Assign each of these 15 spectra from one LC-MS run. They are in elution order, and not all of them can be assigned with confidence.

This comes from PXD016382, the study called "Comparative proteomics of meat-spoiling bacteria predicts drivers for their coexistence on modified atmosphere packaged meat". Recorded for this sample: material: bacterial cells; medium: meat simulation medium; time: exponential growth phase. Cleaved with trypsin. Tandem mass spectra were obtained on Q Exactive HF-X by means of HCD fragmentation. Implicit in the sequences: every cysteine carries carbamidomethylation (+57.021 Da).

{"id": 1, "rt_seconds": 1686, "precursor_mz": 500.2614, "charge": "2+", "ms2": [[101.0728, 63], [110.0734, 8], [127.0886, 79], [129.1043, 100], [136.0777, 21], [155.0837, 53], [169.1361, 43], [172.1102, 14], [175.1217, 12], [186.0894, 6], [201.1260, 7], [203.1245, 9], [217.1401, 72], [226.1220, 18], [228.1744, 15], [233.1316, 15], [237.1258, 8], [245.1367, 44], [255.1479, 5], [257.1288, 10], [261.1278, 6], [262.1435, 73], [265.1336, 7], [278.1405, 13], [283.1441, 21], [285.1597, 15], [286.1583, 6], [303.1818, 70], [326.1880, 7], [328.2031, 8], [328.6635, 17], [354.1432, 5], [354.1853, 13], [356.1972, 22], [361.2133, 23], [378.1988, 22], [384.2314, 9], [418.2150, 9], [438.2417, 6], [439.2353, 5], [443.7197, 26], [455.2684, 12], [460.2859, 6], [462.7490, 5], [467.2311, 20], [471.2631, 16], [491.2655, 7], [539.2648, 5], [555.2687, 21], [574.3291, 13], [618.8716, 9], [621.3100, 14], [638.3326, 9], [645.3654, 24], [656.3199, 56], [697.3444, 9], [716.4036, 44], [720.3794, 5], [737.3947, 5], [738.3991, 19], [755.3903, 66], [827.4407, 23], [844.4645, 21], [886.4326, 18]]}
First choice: IMVTHDQR [firm, 99%]
Modified residues: none | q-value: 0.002
Identified fragments:
101.0728,Imm-Q
110.0734,Imm-H
175.1217,y1
217.1401,a2
245.1367,b2
278.1405,y4^2
286.1583,y2-NH3
303.1818,y2
328.6635,y5^2
354.1432,internal-THD
378.1988,y6^2
418.2150,y3
443.7197,y7^2
555.2687,y4
656.3199,y5
697.3444,b6
755.3903,y6
886.4326,y7

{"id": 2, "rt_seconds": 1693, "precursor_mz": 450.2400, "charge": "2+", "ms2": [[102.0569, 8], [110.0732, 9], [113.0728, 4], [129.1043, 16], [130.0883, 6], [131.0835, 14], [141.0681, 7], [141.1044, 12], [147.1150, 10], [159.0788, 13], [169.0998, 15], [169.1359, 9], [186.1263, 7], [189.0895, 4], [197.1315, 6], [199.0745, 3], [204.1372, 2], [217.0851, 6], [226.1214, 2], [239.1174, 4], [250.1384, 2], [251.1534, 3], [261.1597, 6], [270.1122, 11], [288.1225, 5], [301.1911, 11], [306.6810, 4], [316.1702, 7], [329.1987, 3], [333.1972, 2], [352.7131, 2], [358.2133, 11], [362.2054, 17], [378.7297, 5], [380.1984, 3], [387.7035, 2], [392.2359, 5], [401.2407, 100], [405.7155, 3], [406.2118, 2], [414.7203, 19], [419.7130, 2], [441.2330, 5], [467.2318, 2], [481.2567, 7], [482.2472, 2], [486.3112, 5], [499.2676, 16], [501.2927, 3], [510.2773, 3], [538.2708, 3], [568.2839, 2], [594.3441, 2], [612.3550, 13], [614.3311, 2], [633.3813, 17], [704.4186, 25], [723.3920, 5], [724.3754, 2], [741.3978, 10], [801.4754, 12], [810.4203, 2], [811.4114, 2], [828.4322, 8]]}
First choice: ASELHTNK [firm, 99%]
Modified residues: none | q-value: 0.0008
Identified fragments:
102.0569,Imm-E
110.0732,Imm-H
129.1043,y1-H2O
130.0883,y1-NH3
131.0835,a2
141.0681,b2-H2O
147.1150,y1
159.0788,b2
250.1384,y4^2
261.1597,y2
270.1122,b3-H2O
288.1225,b3
306.6810,y5^2
362.2054,y3
380.1984,internal-ELH
405.7155,y7-H2O^2
414.7203,y7^2
441.2330,parent-H2O^2
467.2318,internal-SELH
481.2567,y4-H2O
482.2472,y4-NH3
499.2676,y4
510.2773,a5
538.2708,b5
594.3441,y5-H2O
612.3550,y5
723.3920,y6-H2O
724.3754,y6-NH3
741.3978,y6
810.4203,y7-H2O
811.4114,y7-NH3
828.4322,y7

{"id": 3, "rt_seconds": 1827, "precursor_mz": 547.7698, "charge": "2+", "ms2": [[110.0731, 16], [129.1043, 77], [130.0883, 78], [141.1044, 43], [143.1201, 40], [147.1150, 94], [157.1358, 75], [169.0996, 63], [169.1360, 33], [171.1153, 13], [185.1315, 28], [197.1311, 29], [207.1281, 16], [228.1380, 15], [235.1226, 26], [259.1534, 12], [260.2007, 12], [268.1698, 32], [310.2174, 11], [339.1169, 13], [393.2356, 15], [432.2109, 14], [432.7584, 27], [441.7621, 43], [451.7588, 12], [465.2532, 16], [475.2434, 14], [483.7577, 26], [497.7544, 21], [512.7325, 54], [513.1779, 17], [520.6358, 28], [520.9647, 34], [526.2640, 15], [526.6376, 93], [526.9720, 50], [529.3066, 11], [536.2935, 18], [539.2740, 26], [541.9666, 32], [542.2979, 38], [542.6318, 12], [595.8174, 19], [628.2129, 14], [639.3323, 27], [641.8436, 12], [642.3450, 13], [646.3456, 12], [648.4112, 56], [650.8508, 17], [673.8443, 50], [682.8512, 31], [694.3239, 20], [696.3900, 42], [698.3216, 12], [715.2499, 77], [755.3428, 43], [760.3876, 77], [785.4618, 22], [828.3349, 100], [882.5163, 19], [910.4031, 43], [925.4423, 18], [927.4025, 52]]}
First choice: ALSENN(deam)GFNK [tentative, 50%]; or ALSEN(deam)NGFNK [speculative, 5%]; or anything else [tentative, 45%]
Positional isomers that this scan does not fully resolve.
Identified fragments (best match):
129.1043,y1-H2O
130.0883,y1-NH3
147.1150,y1
157.1358,a2
185.1315,b2
465.2532,y4
694.3239,y6
910.4031,y8

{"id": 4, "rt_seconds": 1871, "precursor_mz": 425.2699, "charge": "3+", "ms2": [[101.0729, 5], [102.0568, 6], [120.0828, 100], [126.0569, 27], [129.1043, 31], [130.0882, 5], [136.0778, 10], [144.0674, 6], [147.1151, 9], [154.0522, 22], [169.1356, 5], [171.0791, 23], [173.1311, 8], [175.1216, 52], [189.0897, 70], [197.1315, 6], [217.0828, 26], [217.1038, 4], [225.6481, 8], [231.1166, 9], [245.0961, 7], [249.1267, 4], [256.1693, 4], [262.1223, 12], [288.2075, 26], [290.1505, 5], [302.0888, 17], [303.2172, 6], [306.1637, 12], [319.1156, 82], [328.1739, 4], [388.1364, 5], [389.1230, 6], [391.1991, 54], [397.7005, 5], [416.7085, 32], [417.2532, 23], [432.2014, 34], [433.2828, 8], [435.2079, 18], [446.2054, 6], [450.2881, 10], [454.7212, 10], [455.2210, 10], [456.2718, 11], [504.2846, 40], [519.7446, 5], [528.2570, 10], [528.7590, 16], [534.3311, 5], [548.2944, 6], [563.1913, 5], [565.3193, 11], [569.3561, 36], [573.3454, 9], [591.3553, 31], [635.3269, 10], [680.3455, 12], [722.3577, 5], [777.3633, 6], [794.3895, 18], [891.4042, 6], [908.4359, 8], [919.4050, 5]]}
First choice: KPVMLIGTGTKK as its M+1 isotope [good, 90%]
Modified residues: none | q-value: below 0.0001
Identified fragments:
129.1043,y1-H2O
130.0882,y1-NH3
147.1151,y1
433.2828,y4
456.2718,b4
534.3311,y5
569.3561,b5
573.3454,y6-H2O
591.3553,y6

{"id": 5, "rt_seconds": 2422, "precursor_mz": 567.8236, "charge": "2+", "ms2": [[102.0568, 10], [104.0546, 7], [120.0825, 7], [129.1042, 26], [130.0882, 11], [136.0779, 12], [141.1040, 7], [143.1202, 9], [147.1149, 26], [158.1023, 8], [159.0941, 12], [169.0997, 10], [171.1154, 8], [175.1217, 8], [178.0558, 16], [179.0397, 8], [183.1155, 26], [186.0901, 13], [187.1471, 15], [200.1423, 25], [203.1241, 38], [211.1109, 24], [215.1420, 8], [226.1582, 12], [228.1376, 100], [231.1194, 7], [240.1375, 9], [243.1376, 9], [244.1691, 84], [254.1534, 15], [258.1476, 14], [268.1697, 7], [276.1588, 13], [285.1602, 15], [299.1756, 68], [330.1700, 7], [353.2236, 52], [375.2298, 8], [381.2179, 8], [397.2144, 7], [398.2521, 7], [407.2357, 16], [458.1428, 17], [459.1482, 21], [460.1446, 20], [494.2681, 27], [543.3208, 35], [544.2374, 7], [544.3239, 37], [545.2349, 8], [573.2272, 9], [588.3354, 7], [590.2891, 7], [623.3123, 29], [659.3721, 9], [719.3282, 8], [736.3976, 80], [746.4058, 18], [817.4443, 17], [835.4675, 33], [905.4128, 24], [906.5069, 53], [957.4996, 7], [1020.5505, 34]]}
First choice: INAVIESYPK as its M+1 isotope [firm, 99%]
Modified residues: none | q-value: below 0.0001
Identified fragments:
102.0568,Imm-E
129.1042,y1-H2O
130.0882,y1-NH3
136.0779,Imm-Y
143.1202,internal-AV-CO
147.1149,y1
171.1154,internal-AV
186.0901,internal-NA
200.1423,a2
211.1109,b2-NH3
215.1420,internal-IE-CO
226.1582,y2-H2O
228.1376,b2
243.1376,internal-IE
244.1691,y2
285.1602,internal-NAV
299.1756,b3
330.1700,internal-IES
381.2179,b4-NH3
407.2357,y3
494.2681,y4
623.3123,y5
736.3976,y6
835.4675,y7
906.5069,y8
1020.5505,y9

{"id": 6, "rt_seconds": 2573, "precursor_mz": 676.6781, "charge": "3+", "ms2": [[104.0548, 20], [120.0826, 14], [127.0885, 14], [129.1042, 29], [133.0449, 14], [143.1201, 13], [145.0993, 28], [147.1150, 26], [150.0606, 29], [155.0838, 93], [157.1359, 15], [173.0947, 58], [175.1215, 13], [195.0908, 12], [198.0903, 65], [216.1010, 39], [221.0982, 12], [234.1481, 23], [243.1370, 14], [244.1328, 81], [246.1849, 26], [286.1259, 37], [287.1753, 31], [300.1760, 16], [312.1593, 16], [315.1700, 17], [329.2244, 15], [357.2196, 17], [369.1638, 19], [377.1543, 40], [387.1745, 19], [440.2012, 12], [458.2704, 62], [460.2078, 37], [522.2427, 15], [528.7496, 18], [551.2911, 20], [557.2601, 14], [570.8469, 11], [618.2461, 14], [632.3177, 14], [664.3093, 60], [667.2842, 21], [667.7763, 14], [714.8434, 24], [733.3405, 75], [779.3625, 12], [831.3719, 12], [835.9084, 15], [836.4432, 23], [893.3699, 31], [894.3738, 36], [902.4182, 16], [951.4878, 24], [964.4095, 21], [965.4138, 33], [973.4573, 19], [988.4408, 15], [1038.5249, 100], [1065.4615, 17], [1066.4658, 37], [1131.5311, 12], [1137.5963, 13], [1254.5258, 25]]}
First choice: TAAILETPLEGNASHEM(ox)AR as its M+1 isotope [firm, 99%]
Modified residues: oxidation on M17 | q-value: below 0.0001 | From protein: Holliday junction branch migration complex subunit RuvB (ruvB, A0A1D2KC19)
Identified fragments:
104.0548,Imm-M
145.0993,a2
155.0838,b2-H2O
173.0947,b2
175.1215,y1
244.1328,b3
329.2244,a4
357.2196,b4
522.2427,y4
714.8434,y13^2
779.3625,y14^2
835.9084,y15^2
988.4408,y9

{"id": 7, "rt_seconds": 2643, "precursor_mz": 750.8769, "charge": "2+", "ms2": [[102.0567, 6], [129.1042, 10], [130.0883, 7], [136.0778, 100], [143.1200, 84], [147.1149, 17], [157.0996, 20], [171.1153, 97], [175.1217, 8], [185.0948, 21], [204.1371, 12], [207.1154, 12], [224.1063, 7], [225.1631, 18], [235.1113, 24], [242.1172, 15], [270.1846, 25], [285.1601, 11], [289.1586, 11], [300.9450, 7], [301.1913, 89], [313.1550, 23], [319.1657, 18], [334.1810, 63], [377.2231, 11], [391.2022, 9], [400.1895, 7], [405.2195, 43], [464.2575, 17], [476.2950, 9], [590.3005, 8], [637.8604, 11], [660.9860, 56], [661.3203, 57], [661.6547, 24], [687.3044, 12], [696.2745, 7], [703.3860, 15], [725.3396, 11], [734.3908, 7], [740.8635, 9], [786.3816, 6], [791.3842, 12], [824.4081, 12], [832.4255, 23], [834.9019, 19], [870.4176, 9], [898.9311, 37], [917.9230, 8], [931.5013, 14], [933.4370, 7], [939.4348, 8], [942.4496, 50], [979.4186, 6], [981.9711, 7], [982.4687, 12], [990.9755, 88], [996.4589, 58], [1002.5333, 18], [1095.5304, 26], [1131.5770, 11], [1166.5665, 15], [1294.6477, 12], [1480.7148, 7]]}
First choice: GIYAVGDVCTYPGK as its M+1 isotope [firm, 99%]
Modified residues: only the fixed ones | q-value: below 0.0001
Identified fragments:
129.1042,y1-H2O
130.0883,y1-NH3
136.0778,Imm-Y
143.1200,a2
147.1149,y1
157.0996,internal-VG
171.1153,b2
204.1371,y2
207.1154,internal-YA-CO
235.1113,internal-YA
301.1913,y3
334.1810,b3
377.2231,a4
391.2022,internal-YAVG
405.2195,b4
464.2575,y4
725.3396,y6
824.4081,y7
939.4348,y8
996.4589,y9
1095.5304,y10
1166.5665,y11

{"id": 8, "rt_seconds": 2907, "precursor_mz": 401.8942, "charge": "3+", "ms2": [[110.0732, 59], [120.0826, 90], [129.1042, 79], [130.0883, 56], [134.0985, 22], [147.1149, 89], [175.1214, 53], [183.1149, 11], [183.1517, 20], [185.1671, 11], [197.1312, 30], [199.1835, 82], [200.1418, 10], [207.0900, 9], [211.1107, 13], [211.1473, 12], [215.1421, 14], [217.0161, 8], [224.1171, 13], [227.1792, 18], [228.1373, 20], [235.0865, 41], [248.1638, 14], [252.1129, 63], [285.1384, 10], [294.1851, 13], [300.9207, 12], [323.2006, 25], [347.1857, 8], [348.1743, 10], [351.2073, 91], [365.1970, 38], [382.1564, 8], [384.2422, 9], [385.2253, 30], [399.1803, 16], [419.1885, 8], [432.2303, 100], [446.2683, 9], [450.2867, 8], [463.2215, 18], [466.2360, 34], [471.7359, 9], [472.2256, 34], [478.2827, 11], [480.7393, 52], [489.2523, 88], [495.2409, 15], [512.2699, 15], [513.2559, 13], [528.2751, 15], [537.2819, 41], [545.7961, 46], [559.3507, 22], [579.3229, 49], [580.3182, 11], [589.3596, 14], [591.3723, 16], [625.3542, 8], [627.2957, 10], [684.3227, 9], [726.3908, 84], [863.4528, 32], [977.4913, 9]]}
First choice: IINHFLDGFK [firm, 99%]
Modified residues: none | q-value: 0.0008 | From protein: Oligopeptidase F (pepF, A0A1D2KUE0)
Identified fragments:
110.0732,Imm-H
120.0826,Imm-F
129.1042,y1-H2O
130.0883,y1-NH3
147.1149,y1
199.1835,a2
200.1418,internal-IN-CO
224.1171,internal-NH-CO
227.1792,b2
228.1373,internal-IN
252.1129,internal-NH
285.1384,internal-HF
294.1851,y2
351.2073,y3
365.1970,internal-INH
399.1803,internal-NHF
432.2303,y7^2
450.2867,a4
466.2360,y4
478.2827,b4
480.7393,y8-NH3^2
489.2523,y8^2
512.2699,internal-INHF
513.2559,internal-HFLD
537.2819,y9-NH3^2
545.7961,y9^2
579.3229,y5
625.3542,b5
726.3908,y6
863.4528,y7
977.4913,y8

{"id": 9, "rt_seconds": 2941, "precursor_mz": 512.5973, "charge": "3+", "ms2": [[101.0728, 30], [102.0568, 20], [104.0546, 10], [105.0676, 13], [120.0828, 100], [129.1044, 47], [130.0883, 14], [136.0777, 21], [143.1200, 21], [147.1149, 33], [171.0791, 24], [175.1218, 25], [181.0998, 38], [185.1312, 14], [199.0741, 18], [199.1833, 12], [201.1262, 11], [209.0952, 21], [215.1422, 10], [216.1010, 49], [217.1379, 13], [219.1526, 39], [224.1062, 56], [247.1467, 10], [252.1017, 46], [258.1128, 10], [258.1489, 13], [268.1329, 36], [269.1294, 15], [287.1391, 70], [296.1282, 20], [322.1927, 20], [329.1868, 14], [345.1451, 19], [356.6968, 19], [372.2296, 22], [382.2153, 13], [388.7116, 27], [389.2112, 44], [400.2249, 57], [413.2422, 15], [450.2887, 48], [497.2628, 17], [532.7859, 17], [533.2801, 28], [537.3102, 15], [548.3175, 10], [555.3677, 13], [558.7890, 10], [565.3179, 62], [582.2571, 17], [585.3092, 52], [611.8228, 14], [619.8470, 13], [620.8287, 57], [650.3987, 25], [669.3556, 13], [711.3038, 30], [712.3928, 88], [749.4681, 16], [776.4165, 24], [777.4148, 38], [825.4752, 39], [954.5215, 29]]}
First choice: D(-h2o)TPASQELFDKFR [tentative, 50%]; or DT(-h2o)PASQELFDKFR [tentative, 40%]
Positional isomers that this scan does not fully resolve.
From protein: UPF0342 protein BTBSAS_90085 (yheA, A0A1D2L2L8)
Identified fragments (best match):
101.0728,Imm-Q
102.0568,Imm-E
120.0828,Imm-F
171.0791,a2
175.1218,y1
199.0741,b2
268.1329,a3
269.1294,internal-ASQ-H2O
287.1391,internal-ASQ
296.1282,b3
322.1927,y2
345.1451,internal-SQE
356.6968,y5^2
413.2422,y6^2
450.2887,y3
532.7859,y8-H2O^2
533.2801,y8-NH3^2
565.3179,y4
582.2571,b6
585.3092,y9^2
611.8228,y10-H2O^2
620.8287,y10^2
669.3556,y11^2
711.3038,b7
712.3928,y5
825.4752,y6
954.5215,y7

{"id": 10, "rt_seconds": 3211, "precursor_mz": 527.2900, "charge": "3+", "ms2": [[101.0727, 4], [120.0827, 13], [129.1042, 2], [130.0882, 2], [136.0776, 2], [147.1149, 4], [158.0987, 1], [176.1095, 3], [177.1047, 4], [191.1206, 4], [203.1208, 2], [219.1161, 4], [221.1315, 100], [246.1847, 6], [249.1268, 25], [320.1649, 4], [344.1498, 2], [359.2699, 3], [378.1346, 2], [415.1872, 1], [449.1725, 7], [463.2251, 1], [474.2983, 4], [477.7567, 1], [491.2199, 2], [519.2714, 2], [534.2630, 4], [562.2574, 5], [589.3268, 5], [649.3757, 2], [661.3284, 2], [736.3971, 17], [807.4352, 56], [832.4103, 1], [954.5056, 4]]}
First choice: VLHFN(deam)GYVLQNFK [speculative, 35%]; or anything else [fair, 65%]
Identified fragments:
120.0827,Imm-F
130.0882,y1-NH3
136.0776,Imm-Y
147.1149,y1
649.3757,y5
832.4103,b7

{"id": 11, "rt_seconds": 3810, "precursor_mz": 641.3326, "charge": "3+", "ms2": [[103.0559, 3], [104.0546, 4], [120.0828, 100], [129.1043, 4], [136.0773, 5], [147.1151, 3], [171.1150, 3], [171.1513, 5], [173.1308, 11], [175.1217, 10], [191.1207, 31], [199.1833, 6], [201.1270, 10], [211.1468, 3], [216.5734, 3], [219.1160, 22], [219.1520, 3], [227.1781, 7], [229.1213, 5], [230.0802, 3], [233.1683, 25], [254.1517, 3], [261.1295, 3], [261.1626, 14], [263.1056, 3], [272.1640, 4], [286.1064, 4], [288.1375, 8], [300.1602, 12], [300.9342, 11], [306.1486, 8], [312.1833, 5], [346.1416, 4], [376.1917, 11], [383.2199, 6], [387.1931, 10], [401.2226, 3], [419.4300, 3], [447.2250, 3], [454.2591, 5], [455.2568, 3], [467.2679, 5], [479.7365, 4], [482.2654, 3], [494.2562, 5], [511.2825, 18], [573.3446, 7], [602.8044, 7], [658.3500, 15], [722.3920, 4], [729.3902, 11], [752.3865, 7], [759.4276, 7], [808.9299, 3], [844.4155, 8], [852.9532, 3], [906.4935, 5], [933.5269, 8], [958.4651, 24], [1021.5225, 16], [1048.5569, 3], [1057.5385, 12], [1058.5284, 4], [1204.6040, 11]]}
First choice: FASLADIFVNDAFGAAHR [firm, 99%]
Modified residues: none | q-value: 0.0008 | From protein: Phosphoglycerate kinase (pgk, A0A1D2KJJ8)
Identified fragments:
120.0828,Imm-F
173.1308,internal-SL-CO
175.1217,y1
191.1207,a2
201.1270,internal-SL
219.1160,b2
229.1213,internal-DI
230.0802,internal-ND
233.1683,internal-IF-CO
254.1517,internal-ASL-H2O
261.1626,internal-IF
272.1640,internal-ASL
288.1375,b3-H2O
300.1602,internal-LAD
306.1486,b3
312.1833,y2
376.1917,internal-DIF
383.2199,y3
387.1931,internal-SLAD
401.2226,b4-H2O
454.2591,y4
479.7365,y9^2
494.2562,y5-NH3
511.2825,y5
602.8044,y11^2
658.3500,y6
729.3902,y7
752.3865,y14^2
808.9299,y15^2
844.4155,y8
958.4651,y9
1057.5385,y10
1204.6040,y11

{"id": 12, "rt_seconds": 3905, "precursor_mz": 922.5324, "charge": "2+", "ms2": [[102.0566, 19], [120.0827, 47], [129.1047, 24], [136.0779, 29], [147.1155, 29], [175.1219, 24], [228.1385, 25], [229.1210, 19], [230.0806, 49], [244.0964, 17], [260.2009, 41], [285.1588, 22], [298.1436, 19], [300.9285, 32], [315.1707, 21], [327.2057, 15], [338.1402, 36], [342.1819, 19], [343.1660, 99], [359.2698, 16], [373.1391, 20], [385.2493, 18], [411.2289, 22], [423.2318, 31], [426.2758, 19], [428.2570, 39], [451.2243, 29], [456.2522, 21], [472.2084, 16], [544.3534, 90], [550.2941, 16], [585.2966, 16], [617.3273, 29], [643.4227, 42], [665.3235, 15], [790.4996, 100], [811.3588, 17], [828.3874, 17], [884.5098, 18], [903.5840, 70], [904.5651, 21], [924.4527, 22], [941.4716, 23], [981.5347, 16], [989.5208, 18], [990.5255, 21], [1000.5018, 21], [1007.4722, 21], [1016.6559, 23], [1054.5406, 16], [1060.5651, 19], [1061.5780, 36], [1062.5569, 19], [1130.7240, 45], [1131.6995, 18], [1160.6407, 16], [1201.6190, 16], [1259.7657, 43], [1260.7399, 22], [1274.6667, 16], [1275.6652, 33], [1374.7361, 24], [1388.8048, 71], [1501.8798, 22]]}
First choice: IN(deam)NIEENLIFVGQVLK [tentative, 55%]; or INN(deam)IEENLIFVGQVLK [speculative, 30%]
Positional isomers that this scan does not fully resolve.
Identified fragments (best match):
102.0566,Imm-E
120.0827,Imm-F
129.1047,y1-H2O
147.1155,y1
229.1210,b2
260.2009,y2
285.1588,internal-VGQ
315.1707,a3
343.1660,b3
359.2698,y3
373.1391,internal-EEN
428.2570,a4
456.2522,b4
472.2084,internal-N(deam)NIE
544.3534,y5
585.2966,b5
643.4227,y6
790.4996,y7
811.3588,b7-NH3
828.3874,b7
903.5840,y8
924.4527,b8-NH3
941.4716,b8
1016.6559,y9
1130.7240,y10
1201.6190,b10
1259.7657,y11
1388.8048,y12
1501.8798,y13

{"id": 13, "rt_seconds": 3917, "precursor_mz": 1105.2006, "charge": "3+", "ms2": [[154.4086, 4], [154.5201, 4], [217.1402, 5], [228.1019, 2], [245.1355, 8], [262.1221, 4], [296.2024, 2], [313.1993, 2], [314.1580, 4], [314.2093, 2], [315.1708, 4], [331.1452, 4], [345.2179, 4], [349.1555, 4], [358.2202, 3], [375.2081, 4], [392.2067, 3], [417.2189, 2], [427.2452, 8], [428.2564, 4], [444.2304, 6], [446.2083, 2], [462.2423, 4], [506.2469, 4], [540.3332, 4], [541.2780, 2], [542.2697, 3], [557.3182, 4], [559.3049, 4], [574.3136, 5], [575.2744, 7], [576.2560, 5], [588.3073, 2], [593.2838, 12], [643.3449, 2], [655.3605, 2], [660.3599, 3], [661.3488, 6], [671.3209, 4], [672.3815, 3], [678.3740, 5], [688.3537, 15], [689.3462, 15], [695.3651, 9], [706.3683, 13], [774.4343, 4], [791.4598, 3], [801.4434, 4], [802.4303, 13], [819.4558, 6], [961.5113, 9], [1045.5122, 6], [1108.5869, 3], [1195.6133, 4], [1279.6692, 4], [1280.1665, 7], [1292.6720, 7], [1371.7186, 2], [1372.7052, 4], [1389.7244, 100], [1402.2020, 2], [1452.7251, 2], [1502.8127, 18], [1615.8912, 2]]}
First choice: GSTYTDEPLAFLLDDSEIKETISPYYMGR as its M+2 isotope [tentative, 60%]; or FLPNPFYDETMRELTGLDQEVYDYVMK [speculative, 10%]; or anything else [speculative, 30%]
Another sequence also explains some of the peaks.
Identified fragments (best match):
228.1019,b3-H2O
1279.6692,y22^2
1280.1665,y22^2 isotope

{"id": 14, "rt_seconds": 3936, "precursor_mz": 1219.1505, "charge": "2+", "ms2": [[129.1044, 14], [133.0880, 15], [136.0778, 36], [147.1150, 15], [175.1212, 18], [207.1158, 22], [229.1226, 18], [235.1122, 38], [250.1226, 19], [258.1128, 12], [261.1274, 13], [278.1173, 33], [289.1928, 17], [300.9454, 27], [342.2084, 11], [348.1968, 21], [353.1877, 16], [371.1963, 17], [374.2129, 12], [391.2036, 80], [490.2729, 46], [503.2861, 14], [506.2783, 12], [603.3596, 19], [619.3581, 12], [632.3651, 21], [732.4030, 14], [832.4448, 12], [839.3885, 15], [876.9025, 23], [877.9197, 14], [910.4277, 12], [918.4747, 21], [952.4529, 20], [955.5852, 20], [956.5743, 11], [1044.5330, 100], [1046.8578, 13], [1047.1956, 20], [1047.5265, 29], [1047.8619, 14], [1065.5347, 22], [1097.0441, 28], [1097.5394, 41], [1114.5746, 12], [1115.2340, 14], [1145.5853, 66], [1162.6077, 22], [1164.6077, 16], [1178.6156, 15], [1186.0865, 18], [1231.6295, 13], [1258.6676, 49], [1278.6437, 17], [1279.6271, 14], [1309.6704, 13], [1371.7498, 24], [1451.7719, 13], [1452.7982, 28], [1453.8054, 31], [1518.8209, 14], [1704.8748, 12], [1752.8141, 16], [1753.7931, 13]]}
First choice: NYIVLEADFLLTPDAEETIAAK as its M+1 isotope [firm, 99%]
Modified residues: none | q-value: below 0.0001 | From protein: UDP-N-acetylenolpyruvoylglucosamine reductase (murB, A0A2X0PYL0)
Identified fragments:
129.1044,y1-H2O
136.0778,Imm-Y
147.1150,y1
250.1226,a2
278.1173,b2
289.1928,y3
342.2084,internal-VLE
391.2036,b3
490.2729,b4
603.3596,b5
632.3651,y6
732.4030,b6
832.4448,y8
918.4747,b8
1044.5330,y10
1047.5265,b9-H2O
1065.5347,b9
1145.5853,y11
1178.6156,b10
1258.6676,y12
1371.7498,y13
1518.8209,y14
1704.8748,y16

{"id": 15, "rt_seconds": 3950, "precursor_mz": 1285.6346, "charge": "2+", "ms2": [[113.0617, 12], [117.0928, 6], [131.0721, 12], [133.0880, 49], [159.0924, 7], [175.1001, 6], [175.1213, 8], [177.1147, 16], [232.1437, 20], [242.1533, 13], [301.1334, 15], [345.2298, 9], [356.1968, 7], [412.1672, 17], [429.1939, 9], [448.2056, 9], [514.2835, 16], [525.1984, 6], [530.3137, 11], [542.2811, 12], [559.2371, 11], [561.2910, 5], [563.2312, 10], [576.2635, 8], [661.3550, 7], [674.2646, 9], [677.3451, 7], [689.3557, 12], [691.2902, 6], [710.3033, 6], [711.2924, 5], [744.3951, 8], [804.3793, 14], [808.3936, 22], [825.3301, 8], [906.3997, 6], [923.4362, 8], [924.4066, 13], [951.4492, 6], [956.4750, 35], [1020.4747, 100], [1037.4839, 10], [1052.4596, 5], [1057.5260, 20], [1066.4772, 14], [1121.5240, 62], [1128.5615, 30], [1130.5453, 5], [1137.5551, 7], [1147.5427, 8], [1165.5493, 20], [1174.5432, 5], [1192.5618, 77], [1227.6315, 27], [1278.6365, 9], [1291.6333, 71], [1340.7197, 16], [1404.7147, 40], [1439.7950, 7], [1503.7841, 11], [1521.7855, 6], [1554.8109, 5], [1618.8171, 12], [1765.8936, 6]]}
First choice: IQGGWFDFDVIVATPDM(ox)MGQIGR as its M+1 isotope [tentative, 55%]; or IQGGWFDFDVIVATPDMM(ox)GQIGR as its M+1 isotope [tentative, 40%]
Positional isomers that this scan does not fully resolve.
From protein: Large ribosomal subunit protein uL1 (rplA, A0A1D2KCY2)
Identified fragments (best match):
159.0924,Imm-W
175.1213,y1
232.1437,y2
242.1533,b2
301.1334,internal-GGW
345.2298,y3
356.1968,b4
429.1939,internal-QGGW
448.2056,internal-GGWF
514.2835,a5
530.3137,y5
542.2811,b5
661.3550,y6
689.3557,b6
744.3951,y7-CH4SO
804.3793,b7
808.3936,y7
906.3997,y8-NH3
951.4492,b8
956.4750,y9-CH4SO
1020.4747,y9
1057.5260,y10-CH4SO
1066.4772,b9
1121.5240,y10
1128.5615,y11-CH4SO
1137.5551,a10
1147.5427,b10-H2O
1165.5493,b10
1174.5432,y11-H2O
1192.5618,y11
1227.6315,y12-CH4SO
1278.6365,b11
1291.6333,y12
1340.7197,y13-CH4SO
1404.7147,y13
1439.7950,y14-CH4SO
1503.7841,y14
1554.8109,y15-CH4SO
1618.8171,y15
1765.8936,y16